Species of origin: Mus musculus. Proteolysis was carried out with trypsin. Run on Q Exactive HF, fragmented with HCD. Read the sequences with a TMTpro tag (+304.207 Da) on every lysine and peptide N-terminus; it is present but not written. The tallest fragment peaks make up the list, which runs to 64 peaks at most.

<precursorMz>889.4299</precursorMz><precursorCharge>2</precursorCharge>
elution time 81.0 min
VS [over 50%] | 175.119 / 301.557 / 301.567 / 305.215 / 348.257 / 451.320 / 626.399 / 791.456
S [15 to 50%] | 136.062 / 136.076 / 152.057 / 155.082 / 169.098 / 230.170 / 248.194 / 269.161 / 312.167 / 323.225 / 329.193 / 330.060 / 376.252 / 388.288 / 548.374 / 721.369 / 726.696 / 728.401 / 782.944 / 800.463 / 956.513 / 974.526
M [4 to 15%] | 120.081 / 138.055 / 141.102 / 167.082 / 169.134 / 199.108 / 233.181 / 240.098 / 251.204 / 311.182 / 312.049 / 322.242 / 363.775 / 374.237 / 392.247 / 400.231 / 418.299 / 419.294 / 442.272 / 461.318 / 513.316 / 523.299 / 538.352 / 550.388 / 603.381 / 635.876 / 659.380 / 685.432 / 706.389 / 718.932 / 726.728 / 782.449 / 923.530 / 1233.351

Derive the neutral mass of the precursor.
In daltons, 1776.845, from (m/z − 1.00728) × 2.

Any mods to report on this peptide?
Yes. What should be reported: phosphorylation on S3 and phosphorylation on S4.

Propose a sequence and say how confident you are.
{"RES(ph)S(ph)LDILAPGR": "99%"}

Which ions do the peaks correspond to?
y1 at 175.119; whole tag at 305.215; y3-H2O at 311.182; y3-NH3 at 312.167; y3 at 329.193; y4 at 400.231; b1 at 461.318; y5 at 513.316; y6 at 626.399; b3-H3PO4 at 659.380; y9-H3PO4 at 923.530